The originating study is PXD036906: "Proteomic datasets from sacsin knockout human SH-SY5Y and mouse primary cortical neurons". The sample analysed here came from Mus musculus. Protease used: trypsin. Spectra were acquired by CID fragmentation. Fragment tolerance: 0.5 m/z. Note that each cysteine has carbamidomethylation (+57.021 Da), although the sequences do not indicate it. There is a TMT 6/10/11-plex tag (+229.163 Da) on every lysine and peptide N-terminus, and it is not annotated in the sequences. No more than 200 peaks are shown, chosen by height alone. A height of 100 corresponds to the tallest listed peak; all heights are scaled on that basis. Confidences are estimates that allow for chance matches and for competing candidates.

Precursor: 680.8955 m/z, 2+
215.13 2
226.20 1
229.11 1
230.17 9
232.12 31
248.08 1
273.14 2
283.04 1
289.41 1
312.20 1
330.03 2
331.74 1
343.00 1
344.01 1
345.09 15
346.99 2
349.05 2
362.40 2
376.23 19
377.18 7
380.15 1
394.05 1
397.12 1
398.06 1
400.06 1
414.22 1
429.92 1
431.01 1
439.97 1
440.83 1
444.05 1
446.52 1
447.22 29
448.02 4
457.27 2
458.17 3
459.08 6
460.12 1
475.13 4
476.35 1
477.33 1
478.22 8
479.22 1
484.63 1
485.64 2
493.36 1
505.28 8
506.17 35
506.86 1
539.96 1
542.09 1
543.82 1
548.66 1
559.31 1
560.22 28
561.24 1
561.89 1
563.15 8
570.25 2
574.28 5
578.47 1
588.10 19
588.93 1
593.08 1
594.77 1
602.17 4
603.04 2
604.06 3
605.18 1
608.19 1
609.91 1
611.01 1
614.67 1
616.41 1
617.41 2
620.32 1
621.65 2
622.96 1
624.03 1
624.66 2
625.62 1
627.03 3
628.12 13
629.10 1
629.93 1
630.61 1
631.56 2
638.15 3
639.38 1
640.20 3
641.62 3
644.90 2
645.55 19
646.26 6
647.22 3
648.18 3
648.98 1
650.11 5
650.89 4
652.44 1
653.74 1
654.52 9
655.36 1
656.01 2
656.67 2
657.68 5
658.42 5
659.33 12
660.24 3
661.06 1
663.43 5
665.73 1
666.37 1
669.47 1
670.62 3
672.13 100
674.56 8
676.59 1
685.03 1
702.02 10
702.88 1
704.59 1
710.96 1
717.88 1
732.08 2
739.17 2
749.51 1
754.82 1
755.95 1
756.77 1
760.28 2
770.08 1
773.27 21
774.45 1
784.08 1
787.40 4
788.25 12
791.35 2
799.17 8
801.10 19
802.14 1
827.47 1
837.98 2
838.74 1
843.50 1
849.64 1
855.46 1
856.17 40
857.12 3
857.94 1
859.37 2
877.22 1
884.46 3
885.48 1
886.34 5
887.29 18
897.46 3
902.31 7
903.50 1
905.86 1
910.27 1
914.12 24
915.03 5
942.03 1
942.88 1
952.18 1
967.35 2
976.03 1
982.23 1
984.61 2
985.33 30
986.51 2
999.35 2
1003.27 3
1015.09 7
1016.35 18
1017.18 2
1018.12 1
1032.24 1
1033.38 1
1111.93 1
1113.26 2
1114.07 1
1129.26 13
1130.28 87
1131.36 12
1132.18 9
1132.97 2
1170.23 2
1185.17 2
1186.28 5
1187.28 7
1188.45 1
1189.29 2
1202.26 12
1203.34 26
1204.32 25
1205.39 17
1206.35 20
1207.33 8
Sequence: DNENVIAK 0.99
Calculated mass: 1359.7764 Da; Precursor mass error: +0.1 ppm; Matched intensity: 36%; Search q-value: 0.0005; Protein match: TATA element modulatory factor (Tmf1, B9EKI3); Position in protein: 583-590; Organism: Mus musculus; Observed mass: 1359.776 Da
Fragment ions: 672.13 prec-H2O++, 985.33 b7, 447.22 y2, 560.22 y3, 914.12 b6, 773.27 y5, 588.10 b3, 376.23 y1, 801.10 b5, 1016.35 y7, 345.09 b1, 659.33 y4, 702.02 b4, 377.18 y1 M+1, 902.31 y6, 459.08 b2, 915.03 b6 M+1, 886.34 a6, 884.46 y6-H2O, 660.24 y4 M+1, 1017.18 y7 M+1, 986.51 b7 M+1, 774.45 y5 M+1, 561.24 y3 M+1, 460.12 b2 M+1, 802.14 b5 M+1, 702.88 b4 M+1, 885.48 y6-H2O M+1, 903.50 y6 M+1, 588.93 b3 M+1